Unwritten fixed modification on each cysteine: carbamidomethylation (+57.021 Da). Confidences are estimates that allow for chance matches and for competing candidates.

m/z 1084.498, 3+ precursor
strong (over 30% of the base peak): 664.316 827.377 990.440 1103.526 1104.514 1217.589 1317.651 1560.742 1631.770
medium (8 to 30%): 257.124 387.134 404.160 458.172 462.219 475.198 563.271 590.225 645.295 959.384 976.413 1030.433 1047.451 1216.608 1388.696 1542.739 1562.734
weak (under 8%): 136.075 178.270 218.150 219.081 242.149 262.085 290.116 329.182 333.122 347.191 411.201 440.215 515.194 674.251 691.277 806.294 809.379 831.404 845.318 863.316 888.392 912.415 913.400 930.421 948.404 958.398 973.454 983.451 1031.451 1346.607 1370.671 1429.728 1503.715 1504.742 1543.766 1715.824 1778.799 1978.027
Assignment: AAM[Oxidation]NADTDGLAGLQQM[Oxidation]AGDATLLYYTTDEAK
Chance of being right: 99%
Modified residues: oxidation on M3 and oxidation on M16 | Explained intensity: 79% | Bonds covered: 24 of 30 | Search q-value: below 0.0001 | Source protein: 1,4-dihydroxy-2-naphthoyl-CoA synthase (menB, Q99V48) | Taxon: Staphylococcus aureus | Precursor neutral mass: 3250.472 Da
Matched peaks: {"imm. Y": 136.075, "y2": 218.150, "internal-AM[Oxidation]": 219.081, "internal-LQ": 242.149, "internal-QQ": 257.124, "internal-M[Oxidation]N": 262.085, "b3": 290.116, "y3-H2O": 329.182, "internal-AM[Oxidation]N": 333.122, "y3": 347.191, "b4-NH3": 387.134, "b4": 404.160, "b5-CH4SO": 411.201, "internal-LYY": 440.215, "b5-NH3": 458.172, "y4": 462.219, "b5": 475.198, "y5": 563.271, "b6": 590.225, "y6": 664.316, "b7-NH3": 674.251, "b7": 691.277, "b8": 806.294, "y7-H2O": 809.379, "y7": 827.377, "b9-H2O": 845.318, "b9": 863.316, "a10": 948.404, "b10-H2O": 958.398, "b10-NH3": 959.384, "b10": 976.413, "y8": 990.440, "b11": 1047.451, "y9": 1103.526, "y10": 1216.608, "y11": 1317.651, "y12-H2O": 1370.671, "y12": 1388.696, "y13": 1503.715, "y14-H2O": 1542.739, "y14": 1560.742, "y15": 1631.770, "y16": 1778.799}

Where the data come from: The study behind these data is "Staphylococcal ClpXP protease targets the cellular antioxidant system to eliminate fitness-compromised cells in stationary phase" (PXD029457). The sample was sourced from Staphylococcus aureus. Protease for the digest: trypsin. The experiment used Orbitrap Fusion Lumos as its mass spectrometer.